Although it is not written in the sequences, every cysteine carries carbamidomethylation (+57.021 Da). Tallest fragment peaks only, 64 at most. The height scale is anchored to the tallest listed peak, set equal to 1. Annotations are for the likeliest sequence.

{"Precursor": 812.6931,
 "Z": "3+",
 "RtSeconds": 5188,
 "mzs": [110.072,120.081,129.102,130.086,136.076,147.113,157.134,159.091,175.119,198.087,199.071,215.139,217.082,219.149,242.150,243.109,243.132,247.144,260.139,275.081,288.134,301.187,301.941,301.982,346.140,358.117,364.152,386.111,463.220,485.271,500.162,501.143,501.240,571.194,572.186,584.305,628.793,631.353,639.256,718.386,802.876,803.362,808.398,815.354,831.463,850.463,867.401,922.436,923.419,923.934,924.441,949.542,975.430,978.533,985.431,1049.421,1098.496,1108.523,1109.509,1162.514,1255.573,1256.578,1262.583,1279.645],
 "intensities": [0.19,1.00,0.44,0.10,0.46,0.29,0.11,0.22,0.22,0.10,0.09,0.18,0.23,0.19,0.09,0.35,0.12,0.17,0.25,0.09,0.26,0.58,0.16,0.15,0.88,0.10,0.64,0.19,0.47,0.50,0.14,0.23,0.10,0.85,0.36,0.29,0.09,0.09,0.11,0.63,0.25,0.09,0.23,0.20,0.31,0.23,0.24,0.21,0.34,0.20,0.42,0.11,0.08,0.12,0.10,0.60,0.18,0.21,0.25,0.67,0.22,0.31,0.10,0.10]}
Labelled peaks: 147.113 y1 +K, 301.187 y3 +PG, 485.271 y5 +PS, 808.398 y8 +GHE, 923.419 y9 +N(+0.98), 1109.509 y10 +W, 1256.578 y11 +F, 628.793 y11²⁺, 803.362 y14²⁺ +SYV, 924.441 y16²⁺ +IE, 129.102 y1-H2O, 130.086 y1-NH3, 386.111 b4-H2O, 500.162 b5-H2O, 501.143 b5-NH3, 571.194 b6-H2O, 572.186 b6-NH3, 275.081 GGC internal, 110.072 H immonium, 120.081 F immonium, 136.076 Y immonium, 159.091 W immonium
Top hit: EGGCNAIESYVFWN(+0.98)GHEPSPGK
Estimated confidence: 45%
Other candidates: EGGCNAIESYVFWNGHEPSPGK selected as M+1 [30%]
Deamidation and a 13C precursor both add about 1 Da.

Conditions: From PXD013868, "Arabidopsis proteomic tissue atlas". The biological source of the sample is Arabidopsis thaliana. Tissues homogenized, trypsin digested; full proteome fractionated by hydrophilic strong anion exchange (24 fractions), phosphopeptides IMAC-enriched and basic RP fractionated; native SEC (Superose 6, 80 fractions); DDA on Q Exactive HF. Recorded for this sample: strain: Columbia-0; genotype: wild type. enzyme=trypsin. Setup: Q Exactive HF, HCD.